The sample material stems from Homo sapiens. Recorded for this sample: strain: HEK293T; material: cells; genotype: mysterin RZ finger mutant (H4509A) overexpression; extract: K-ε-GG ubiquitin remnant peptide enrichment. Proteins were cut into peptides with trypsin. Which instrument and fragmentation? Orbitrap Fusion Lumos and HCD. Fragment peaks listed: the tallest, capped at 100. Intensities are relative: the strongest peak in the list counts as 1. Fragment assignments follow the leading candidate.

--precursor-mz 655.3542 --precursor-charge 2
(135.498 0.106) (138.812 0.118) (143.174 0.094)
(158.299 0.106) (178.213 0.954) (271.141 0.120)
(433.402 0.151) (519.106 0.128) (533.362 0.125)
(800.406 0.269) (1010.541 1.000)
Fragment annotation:
| m/z | ion |
|---|---|
| 1010.54 | y8 |
| 800.41 | y6 |
Leading candidate: GK(gg)PLPEYHVR [60%]